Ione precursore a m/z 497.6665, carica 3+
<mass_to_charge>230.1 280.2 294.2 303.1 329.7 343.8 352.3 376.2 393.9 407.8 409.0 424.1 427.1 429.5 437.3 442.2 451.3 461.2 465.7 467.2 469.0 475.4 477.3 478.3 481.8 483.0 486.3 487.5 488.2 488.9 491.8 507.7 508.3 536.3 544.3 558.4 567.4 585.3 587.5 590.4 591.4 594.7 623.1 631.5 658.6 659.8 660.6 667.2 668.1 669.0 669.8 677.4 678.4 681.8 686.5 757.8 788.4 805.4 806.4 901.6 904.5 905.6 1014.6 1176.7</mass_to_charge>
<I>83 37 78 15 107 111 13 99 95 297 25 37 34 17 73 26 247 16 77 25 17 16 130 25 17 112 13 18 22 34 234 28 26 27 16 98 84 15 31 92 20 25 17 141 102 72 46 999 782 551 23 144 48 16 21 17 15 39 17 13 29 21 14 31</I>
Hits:
* [TMT6plex]-K[TMT6plex]VQSLTK[TMT6plex] - 0.99
Error: -1.6 ppm
Explained intensity: 34%
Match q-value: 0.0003
Protein: Excitatory amino acid transporter 1 (Slc1a3, P56564)
Position in protein: 32-38
Observed mass: 1489.978 Da
Residues whose order the peaks leave open: none
Explained peaks: 294.2 (b1++); 343.8 (b2++); 376.2 (y1+); 407.8 (b3++); 451.3 (b4++); 477.3 (y2+); 478.3 (y2+ isotope); 491.8 (precursor-H2O+++); 507.7 (b5++); 558.4 (b6++); 587.5 (b1+); 590.4 (y3+); 591.4 (y3+ isotope); 658.6 (a2+); 677.4 (y4+); 678.4 (y4+ isotope); 686.5 (b2+); 805.4 (y5+); 806.4 (y5+ isotope); 901.6 (b4+); 904.5 (y6+); 905.6 (y6+ isotope); 1014.6 (b5+)

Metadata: Derived from Mus musculus. Proteolysis: trypsin. MS instrument: Orbitrap Fusion Lumos | fragmentation: CID. MS2 resolution: low (0.5 m/z tolerance).